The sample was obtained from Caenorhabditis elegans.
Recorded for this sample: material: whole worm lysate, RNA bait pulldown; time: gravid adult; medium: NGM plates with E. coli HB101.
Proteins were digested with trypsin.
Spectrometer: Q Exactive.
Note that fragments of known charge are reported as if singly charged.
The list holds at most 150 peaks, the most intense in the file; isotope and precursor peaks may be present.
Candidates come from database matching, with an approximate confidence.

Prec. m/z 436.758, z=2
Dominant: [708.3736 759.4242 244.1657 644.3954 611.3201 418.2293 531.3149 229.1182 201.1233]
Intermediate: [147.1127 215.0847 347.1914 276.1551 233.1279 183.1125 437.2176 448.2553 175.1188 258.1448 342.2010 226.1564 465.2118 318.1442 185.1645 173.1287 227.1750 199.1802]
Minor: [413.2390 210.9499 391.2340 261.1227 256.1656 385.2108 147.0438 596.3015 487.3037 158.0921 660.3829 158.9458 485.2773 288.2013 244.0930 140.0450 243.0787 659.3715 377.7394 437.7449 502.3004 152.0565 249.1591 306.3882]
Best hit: IDILAAEK [99%]
Molecular formula: C39H69N9O13
Calculated monoisotopic mass: 871.5015 Da
Intensity explained: 48%
Bond coverage: 7 of 7
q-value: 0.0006
Protein match: DNA-directed RNA polymerase subunit (rpoa-1, G5ED21)
Observed mass: 871.501 Da
Stretches of unproven order: none
Assignments: [(147.1127, "y1"), (199.1802, "int IL-CO"), (201.1233, "a2"), (227.1750, "int IL"), (229.1182, "b2"), (256.1656, "int LAA"), (258.1448, "y2-H2O"), (276.1551, "y2"), (342.2010, "b3"), (347.1914, "y3"), (385.2108, "int LAAE"), (413.2390, "int DILA"), (418.2293, "y4"), (531.3149, "y5"), (644.3954, "y6"), (759.4242, "y7")]